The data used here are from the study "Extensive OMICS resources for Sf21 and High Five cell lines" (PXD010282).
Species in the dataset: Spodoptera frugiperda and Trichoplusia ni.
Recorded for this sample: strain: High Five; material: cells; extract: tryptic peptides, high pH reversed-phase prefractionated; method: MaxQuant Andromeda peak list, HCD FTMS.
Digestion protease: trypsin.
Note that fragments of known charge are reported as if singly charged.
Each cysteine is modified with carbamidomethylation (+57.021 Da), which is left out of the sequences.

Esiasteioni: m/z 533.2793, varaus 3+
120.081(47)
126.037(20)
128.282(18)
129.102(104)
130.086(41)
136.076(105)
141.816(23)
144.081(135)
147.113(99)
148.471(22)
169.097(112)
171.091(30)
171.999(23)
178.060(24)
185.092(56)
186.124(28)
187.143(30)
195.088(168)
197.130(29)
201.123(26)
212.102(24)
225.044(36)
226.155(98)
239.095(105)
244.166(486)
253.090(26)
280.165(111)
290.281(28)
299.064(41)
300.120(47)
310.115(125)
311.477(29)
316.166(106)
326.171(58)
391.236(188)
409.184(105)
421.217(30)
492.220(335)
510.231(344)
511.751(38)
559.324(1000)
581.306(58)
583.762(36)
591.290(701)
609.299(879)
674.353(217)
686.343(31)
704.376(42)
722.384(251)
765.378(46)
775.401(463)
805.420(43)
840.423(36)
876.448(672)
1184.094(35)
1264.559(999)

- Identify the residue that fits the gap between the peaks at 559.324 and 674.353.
  The residue matching the gap of 115.029 is aspartate (D), residue mass 115.027.

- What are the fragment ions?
  559.324 = y5 | 609.299 = b6 | 591.290 = b6-H2O | 876.448 = y8 | 244.166 = y2 | 775.401 = y7 | 510.231 = b5 | 492.220 = b5-H2O | 722.384 = b7 | 674.353 = y6 | 391.236 = y3 | 195.088 = b2 | 310.115 = b3 | 169.097 = int. PA | 280.165 = y5^2+ | 316.166 = int. PAF | 409.184 = b4 | 129.102 = y1-H2O | 147.113 = y1 | 226.155 = y2-H2O | 581.306 = a6 | 120.081 = Imm-F | 805.420 = b8-H2O | 704.376 = b7-H2O | 130.086 = y1-NH3 | 201.123 = int. VT

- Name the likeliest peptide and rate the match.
  GHDVTVITTDPAFPK [confident, 99%]

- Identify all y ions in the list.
  y1, y2, y3, y5, y6, y7 and y8.

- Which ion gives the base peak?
  The peak at m/z 559.324 belongs to y5, i.e. the last 5 residues (PAFPK), charge 1+.